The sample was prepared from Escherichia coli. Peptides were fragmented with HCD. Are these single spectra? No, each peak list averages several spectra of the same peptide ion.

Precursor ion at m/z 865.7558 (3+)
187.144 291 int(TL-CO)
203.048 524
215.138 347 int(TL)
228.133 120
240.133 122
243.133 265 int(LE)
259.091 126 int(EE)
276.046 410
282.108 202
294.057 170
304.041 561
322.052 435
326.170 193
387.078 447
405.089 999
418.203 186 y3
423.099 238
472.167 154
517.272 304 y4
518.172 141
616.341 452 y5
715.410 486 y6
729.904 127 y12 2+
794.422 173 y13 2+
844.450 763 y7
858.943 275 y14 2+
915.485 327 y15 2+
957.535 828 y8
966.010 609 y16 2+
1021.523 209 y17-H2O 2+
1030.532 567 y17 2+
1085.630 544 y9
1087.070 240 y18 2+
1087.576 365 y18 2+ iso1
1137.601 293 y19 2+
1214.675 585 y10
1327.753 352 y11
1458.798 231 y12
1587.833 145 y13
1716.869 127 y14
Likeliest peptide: E(diox)C(cam)TLETLEEMLEKLEVVVNER
Match confidence: 99%
Formula: C108H183N27O42S2
Cleavages seen: 17 of 20
Taxon: Escherichia coli
Order not fixed by the main ion series: E1-C2, N19-R21